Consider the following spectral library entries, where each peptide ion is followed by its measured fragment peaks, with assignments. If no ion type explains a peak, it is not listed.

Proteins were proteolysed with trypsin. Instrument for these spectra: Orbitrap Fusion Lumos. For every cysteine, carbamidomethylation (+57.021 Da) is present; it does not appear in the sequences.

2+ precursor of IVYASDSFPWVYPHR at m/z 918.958
pic 175.119 intensité 14 "y1"
pic 185.165 intensité 27 "a2"
pic 213.160 intensité 24 "b2"
pic 235.145 intensité 2 "internal VY-CO"
pic 263.139 intensité 4 "internal VY"
pic 272.088 intensité 2 "internal SDS-H2O"
pic 284.140 intensité 8 "internal PW"
pic 290.099 intensité 3 "internal SDS"
pic 295.152 intensité 5 "y2-NH3"
pic 304.131 intensité 2 "internal YAS-H2O"
pic 312.179 intensité 3 "y2"
pic 322.141 intensité 2 "internal YAS"
pic 376.224 intensité 9 "b3"
pic 383.209 intensité 9 "internal PWV"
pic 392.205 intensité 17 "y3-NH3"
pic 398.181 intensité 2 "internal YPH"
pic 409.231 intensité 34 "y3"
pic 437.166 intensité 6 "internal YASD"
pic 447.263 intensité 3 "b4"
pic 546.272 intensité 3 "internal PWVY"
pic 555.270 intensité 7 "y4-NH3"
pic 572.295 intensité 30 "y4"
pic 671.362 intensité 9 "y5"
pic 780.381 intensité 3 "internal PWVYPH"
pic 857.444 intensité 11 "y6"
pic 937.469 intensité 7 "y7-NH3"
pic 954.495 intensité 100 "y7"
pic 1101.563 intensité 19 "y8"
pic 1188.595 intensité 51 "y9"
pic 1286.594 intensité 2 "y10-NH3"
pic 1303.630 intensité 20 "y10"
pic 1372.640 intensité 3 "y11-H2O"
pic 1373.622 intensité 2 "y11-NH3"
pic 1390.655 intensité 49 "y11"
pic 1443.687 intensité 2 "y12-H2O"
pic 1461.694 intensité 33 "y12"
pic 1606.745 intensité 3 "y13-H2O"
pic 1624.757 intensité 35 "y13"
pic 1723.819 intensité 2 "y14"
Est. probability: 99%

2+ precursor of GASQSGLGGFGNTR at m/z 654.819
pic 129.066 intensité 8 "b2"
pic 175.119 intensité 8 "y1"
pic 198.087 intensité 7 "b3-H2O"
pic 216.098 intensité 20 "b3"
pic 276.167 intensité 4 "y2"
pic 285.120 intensité 2 "internal SQS-H2O"
pic 303.130 intensité 3 "internal SQS"
pic 326.147 intensité 3 "b4-H2O"
pic 373.184 intensité 2 "y3-NH3"
pic 413.179 intensité 3 "b5-H2O"
pic 447.231 intensité 10 "y4"
pic 594.295 intensité 9 "y5"
pic 651.321 intensité 20 "y6"
pic 691.316 intensité 6 "y7-NH3"
pic 708.343 intensité 100 "y7"
pic 821.424 intensité 23 "y8"
pic 861.418 intensité 4 "y9-NH3"
pic 878.447 intensité 67 "y9"
pic 947.471 intensité 6 "y10-H2O"
pic 948.461 intensité 3 "y10-NH3"
pic 965.480 intensité 98 "y10"
pic 1075.522 intensité 10 "y11-H2O"
pic 1076.511 intensité 9 "y11-NH3"
pic 1093.531 intensité 7 "y11"
Est. probability: 99%

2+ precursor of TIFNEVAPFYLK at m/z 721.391
pic 129.102 intensité 3 "y1-H2O"
pic 130.086 intensité 2 "y1-NH3"
pic 136.076 intensité 5 "Imm-Y"
pic 147.113 intensité 6 "y1"
pic 169.098 intensité 2 "internal AP"
pic 187.144 intensité 100 "a2"
pic 215.139 intensité 29 "b2"
pic 216.098 intensité 2 "internal NE-CO"
pic 217.134 intensité 8 "internal PF-CO"
pic 226.083 intensité 3 "internal NE-H2O"
pic 234.124 intensité 3 "internal FN-CO"
pic 244.093 intensité 11 "internal NE"
pic 245.129 intensité 20 "internal PF"
pic 260.197 intensité 8 "y2"
pic 262.119 intensité 19 "internal FN"
pic 311.140 intensité 2 "internal FY"
pic 316.166 intensité 6 "internal APF"
pic 343.162 intensité 6 "internal NEV"
pic 362.207 intensité 2 "b3"
pic 391.162 intensité 15 "internal FNE"
pic 408.192 intensité 37 "internal PFY"
pic 423.260 intensité 17 "y3"
pic 459.225 intensité 2 "b4-NH3"
pic 479.231 intensité 7 "internal APFY"
pic 490.231 intensité 3 "internal FNEV"
pic 521.276 intensité 11 "internal PFYL"
pic 570.328 intensité 5 "y4"
pic 588.273 intensité 2 "b5-NH3"
pic 605.294 intensité 3 "b5"
pic 650.351 intensité 3 "y5-NH3"
pic 667.383 intensité 77 "y5"
pic 738.421 intensité 49 "y6"
pic 837.486 intensité 24 "y7"
pic 948.514 intensité 3 "y8-H2O"
pic 966.530 intensité 16 "y8"
pic 1063.537 intensité 2 "y9-NH3"
pic 1080.573 intensité 17 "y9"
pic 1210.620 intensité 4 "y10-NH3"
pic 1227.643 intensité 19 "y10"
Est. probability: 99%

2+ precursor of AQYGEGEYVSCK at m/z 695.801
pic 129.102 intensité 49 "y1-H2O"
pic 130.086 intensité 13 "y1-NH3"
pic 136.076 intensité 100 "Imm-Y"
pic 147.113 intensité 41 "y1"
pic 183.076 intensité 36 "b2-NH3"
pic 200.103 intensité 55 "b2"
pic 307.144 intensité 22 "y2"
pic 350.134 intensité 10 "internal YGE"
pic 392.182 intensité 35 "internal EYV"
pic 394.176 intensité 57 "y3"
pic 493.245 intensité 17 "y4"
pic 531.223 intensité 13 "b5-H2O"
pic 656.302 intensité 22 "y5"
pic 842.375 intensité 43 "y7"
pic 971.409 intensité 14 "y8"
pic 1028.434 intensité 35 "y9"
pic 1191.498 intensité 55 "y10"
Est. probability: 99%